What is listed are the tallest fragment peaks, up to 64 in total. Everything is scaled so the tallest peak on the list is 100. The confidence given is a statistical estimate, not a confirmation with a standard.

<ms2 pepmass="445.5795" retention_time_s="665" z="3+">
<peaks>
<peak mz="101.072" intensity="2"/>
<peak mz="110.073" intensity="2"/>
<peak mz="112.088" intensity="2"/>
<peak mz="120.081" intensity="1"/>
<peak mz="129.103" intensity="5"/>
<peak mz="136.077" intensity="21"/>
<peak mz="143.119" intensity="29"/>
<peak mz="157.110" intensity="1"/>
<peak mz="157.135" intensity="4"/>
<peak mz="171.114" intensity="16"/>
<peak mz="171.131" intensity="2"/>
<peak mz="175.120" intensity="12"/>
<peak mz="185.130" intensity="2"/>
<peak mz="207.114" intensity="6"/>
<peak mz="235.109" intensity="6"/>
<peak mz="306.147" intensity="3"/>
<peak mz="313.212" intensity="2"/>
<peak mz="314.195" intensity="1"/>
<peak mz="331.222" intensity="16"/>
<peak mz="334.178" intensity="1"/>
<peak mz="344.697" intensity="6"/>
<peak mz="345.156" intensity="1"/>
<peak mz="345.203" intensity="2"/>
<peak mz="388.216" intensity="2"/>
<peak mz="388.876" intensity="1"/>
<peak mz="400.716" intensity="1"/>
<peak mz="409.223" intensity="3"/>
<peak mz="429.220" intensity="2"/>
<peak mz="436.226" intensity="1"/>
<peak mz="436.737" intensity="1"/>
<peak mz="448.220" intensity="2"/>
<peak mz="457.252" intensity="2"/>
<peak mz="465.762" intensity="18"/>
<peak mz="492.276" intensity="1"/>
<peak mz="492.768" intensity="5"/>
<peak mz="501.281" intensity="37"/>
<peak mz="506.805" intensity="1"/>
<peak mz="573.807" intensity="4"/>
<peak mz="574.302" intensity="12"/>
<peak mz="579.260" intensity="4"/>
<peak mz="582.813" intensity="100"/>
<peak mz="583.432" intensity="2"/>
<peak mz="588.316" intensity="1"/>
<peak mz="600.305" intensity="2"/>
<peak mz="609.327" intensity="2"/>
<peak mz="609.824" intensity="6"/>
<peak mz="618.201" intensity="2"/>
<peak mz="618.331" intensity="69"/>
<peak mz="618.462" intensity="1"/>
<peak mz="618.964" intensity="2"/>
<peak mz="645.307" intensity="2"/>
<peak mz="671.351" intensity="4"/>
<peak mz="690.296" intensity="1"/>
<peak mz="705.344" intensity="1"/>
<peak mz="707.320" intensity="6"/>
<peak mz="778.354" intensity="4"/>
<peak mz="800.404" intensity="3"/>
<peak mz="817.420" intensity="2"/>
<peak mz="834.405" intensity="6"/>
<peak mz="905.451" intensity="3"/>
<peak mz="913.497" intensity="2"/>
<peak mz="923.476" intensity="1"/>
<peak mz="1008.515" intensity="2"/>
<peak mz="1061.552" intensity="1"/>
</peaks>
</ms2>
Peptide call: VAYALENKDRR
Confidence in the match: 99%
PTMs: none; Elemental formula: C57H95N19O18; Mass error: +4.8 ppm; Bonds covered: 8 of 10; Protein match: Small ribosomal subunit protein uS19 (rpsS, A0A4P6I3I0); Location: 19-29
Fragment assignments: 112.088 imm(R-NH3) | 136.077 imm(Y) | 143.119 a2 | 157.110 y1-H2O | 171.114 b2 | 175.120 y1 | 207.114 int. AY-CO | 235.109 int. AY | 306.147 int. AYA | 313.212 y2-H2O | 314.195 y2-NH3 | 331.222 y2 | 334.178 b3 | 344.697 y5++ | 388.876 y9+++ | 409.223 y6++ | 429.220 y3-NH3 | 436.737 b8-NH3++ | 457.252 y7-NH3++ | 465.762 y7++ | 492.276 y8-H2O++ | 492.768 y8-NH3++ | 501.281 y8++ | 573.807 y9-H2O++ | 574.302 y9-NH3++ | 582.813 y9++ | 609.327 y10-H2O++ | 609.824 y10-NH3++ | 618.331 y10++ | 800.404 y6-NH3 | 913.497 y7-NH3
Probably co-isolated: LAQMDASR, charge 2, m/z 446.22; its peaks: 185.130 b2 | 448.220 y4 | 579.260 y5 | 707.320 y6 | 778.354 y7

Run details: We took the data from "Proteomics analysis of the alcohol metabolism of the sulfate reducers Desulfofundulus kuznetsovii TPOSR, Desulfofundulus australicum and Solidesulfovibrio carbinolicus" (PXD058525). Experimental condition: material: cells; genotype: wild type; treatment: electron donor: methanol; dose: 20 mM; medium: sulfate basal medium with cobalt and vitamin B12; time: mid-exponential phase. Cleaved with trypsin. Acquired on Orbitrap Exploris 480 with HCD.